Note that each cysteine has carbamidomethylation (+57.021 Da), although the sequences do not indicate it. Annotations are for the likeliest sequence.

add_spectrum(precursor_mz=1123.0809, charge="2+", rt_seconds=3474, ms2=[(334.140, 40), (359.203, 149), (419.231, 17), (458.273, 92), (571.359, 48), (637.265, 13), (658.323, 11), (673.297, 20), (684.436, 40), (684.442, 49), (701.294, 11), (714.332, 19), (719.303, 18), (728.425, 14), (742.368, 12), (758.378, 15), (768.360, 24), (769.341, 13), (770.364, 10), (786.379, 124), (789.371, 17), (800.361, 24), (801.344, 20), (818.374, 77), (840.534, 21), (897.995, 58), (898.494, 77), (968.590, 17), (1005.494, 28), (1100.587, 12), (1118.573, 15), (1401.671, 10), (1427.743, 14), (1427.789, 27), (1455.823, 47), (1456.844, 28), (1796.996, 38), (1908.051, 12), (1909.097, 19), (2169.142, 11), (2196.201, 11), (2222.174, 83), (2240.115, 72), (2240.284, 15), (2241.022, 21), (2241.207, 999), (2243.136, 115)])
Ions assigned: 1005.494: y9; 1118.573: y10 +L; 1427.789: y13 +PIV; 719.303: b7; 818.374: b8 +V; 701.294: b7-H2O; 800.361: b8-H2O; 801.344: b8-NH3
Potential peptides:
#1 EM[Oxidation]LGSNAVPIVLPIGAEEDFK 0.60
Observed mass: 2244.147 Da

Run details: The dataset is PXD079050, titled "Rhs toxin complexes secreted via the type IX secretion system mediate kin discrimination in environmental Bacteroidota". The material is from Chryseobacterium nematophagum. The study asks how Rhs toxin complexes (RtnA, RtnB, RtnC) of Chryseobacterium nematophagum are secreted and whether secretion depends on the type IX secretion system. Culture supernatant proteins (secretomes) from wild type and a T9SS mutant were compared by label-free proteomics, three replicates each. Recorded for this sample: material: culture supernatant (secreted proteins); time: overnight culture; extract: TCA precipitation. enzyme=trypsin. Data were collected on timsTOF HT.